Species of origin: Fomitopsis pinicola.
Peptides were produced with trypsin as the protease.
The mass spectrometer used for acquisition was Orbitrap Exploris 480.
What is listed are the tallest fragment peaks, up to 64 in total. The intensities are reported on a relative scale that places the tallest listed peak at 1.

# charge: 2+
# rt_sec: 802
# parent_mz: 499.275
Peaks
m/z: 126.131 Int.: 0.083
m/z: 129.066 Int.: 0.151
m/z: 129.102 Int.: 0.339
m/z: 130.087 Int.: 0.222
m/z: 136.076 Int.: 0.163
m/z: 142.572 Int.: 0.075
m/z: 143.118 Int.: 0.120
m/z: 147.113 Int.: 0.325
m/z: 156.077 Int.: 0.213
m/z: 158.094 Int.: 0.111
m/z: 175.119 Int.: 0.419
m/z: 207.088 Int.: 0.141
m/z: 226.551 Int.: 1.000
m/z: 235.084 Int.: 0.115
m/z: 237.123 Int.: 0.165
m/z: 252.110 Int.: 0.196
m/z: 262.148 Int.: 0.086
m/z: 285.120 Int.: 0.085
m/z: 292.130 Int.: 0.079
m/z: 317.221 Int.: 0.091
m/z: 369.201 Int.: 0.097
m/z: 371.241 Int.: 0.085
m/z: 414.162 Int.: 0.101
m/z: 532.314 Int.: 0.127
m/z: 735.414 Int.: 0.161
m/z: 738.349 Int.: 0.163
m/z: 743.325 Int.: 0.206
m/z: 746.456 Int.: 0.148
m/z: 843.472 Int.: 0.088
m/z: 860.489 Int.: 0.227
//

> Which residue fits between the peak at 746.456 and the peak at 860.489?
Gap: 114.033 | Match: asparagine (N) | Residue mass: 114.043

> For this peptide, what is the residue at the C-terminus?
That is lysine (K).

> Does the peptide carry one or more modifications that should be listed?
None to report.

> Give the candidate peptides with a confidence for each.
1. HNTITNGLK 0.99

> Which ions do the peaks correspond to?
129.102  y1-H2O
147.113  y1
860.489  y8
130.087  y1-NH3
252.110  b2
738.349  b7
746.456  y7
532.314  y5
235.084  b2-NH3
317.221  y3
843.472  y8-NH3

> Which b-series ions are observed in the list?
b2 and b7.

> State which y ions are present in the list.
y1, y3, y5, y7 and y8.

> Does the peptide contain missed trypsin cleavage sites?
Missed cleavages: none.

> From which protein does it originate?
DNA-directed RNA polymerase subunit beta (RPB2, Q5S3M7), residues 38 to 46; the same sequence is also encoded elsewhere (other genes: 2).